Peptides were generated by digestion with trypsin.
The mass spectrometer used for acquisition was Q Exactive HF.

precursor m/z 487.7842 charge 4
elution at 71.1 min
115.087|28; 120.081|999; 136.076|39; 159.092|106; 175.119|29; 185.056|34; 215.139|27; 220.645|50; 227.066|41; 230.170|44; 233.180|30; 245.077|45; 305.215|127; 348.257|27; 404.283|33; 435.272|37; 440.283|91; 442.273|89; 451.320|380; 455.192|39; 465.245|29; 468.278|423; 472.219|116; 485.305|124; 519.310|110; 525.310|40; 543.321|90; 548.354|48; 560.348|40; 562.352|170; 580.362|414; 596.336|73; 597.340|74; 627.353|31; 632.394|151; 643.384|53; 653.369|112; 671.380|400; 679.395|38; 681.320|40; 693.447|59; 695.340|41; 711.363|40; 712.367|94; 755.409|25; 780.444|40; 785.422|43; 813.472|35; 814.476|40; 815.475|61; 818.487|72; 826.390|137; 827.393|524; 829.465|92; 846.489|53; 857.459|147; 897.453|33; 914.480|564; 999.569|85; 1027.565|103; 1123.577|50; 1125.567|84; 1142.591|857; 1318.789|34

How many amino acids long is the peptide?
Length: 11 residues.

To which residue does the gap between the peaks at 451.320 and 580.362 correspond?
The step is 129.042; glutamate (E) has residue mass 129.043 and matches it.

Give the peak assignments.
451.320 is y1+ +K(+304.21), 580.362 is y2+ +E, 693.447 is y3+ +L, 442.273 is b1+ +(+304.21)-H, 543.321 is b2+ +T, 671.380 is b3+ +Q, 857.459 is b4+ +W, 914.480 is b5+ +G, 1027.565 is b6+ +I, 1142.591 is b7+ +D, 562.352 is y2-H2O+, 525.310 is b2-H2O+, 653.369 is b3-H2O+, 897.453 is b5-NH3+, 1125.567 is b7-NH3+, 643.384 is a3+, 829.465 is a4+, 999.569 is a6+, 472.219 is int WGID, 159.092 is imm. W, 305.215 is whole tag

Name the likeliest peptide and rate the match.
(+304.21)-HTQWGIDILEK(+304.21)
Reliability: 0.99
Other candidates: none found

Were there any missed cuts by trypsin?
Zero.